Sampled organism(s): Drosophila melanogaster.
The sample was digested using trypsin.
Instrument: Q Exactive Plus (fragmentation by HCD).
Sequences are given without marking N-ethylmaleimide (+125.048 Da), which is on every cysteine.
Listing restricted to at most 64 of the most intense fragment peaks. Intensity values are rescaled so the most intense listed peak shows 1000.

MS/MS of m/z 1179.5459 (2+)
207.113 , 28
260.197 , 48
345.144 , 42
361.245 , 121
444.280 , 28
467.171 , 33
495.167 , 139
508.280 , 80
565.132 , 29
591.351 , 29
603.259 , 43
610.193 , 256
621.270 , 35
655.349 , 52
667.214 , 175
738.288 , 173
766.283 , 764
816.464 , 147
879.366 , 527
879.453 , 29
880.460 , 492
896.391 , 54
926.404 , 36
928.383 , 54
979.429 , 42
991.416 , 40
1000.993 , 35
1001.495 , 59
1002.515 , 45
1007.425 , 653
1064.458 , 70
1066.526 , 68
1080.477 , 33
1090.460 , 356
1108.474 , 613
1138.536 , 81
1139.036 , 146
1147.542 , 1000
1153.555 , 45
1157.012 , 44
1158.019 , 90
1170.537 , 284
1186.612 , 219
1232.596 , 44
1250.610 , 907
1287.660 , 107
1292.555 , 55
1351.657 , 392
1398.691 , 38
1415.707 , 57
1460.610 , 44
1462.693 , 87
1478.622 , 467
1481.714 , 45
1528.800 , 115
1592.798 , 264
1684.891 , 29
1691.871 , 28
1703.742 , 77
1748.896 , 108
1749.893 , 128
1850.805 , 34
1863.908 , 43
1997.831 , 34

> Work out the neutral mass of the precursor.
2357.077 Da, i.e. (m/z − 1.00728) × 2.

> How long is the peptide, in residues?
Residue count: 20.

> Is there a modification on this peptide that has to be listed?
Yes, the peptide bears oxidation on M17.

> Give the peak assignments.
260.197 is y2; 361.245 is y3; 508.280 is y4; 655.349 is y5; 880.460 is y7; 1066.526 is y9; 1153.555 is y10; 1250.610 is y11; 1351.657 is y12; 1592.798 is y14; 1691.871 is y15; 1748.896 is y16; 1863.908 is y17; 1000.993 is y18++; 495.167 is b3; 610.193 is b4; 667.214 is b5; 766.283 is b6; 879.366 is b7; 1007.425 is b8; 1108.474 is b9; 1292.555 is b11; 1478.622 is b13; 1703.742 is b15; 1850.805 is b16; 1997.831 is b17; 444.280 is y4-CH4SO; 591.351 is y5-CH4SO; 816.464 is y7-CH4SO; 1186.612 is y11-CH4SO; 1232.596 is y11-H2O; 1287.660 is y12-CH4SO; 1462.693 is y13-NH3; 1528.800 is y14-CH4SO; 1684.891 is y16-CH4SO; 1090.460 is b9-H2O; 1460.610 is b13-H2O; 467.171 is a3; 738.288 is a6; 979.429 is a8; 1080.477 is a9; 1147.542 is parent-CH4SO++; 1170.537 is parent-H2O++; 621.270 is int. PQFM[Oxidation]T; 1001.495 is y18++ iso1; 1749.893 is y16 iso1

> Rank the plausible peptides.
- CEHDGVLQTPSGEPQFM[Oxidation]TIK (99%)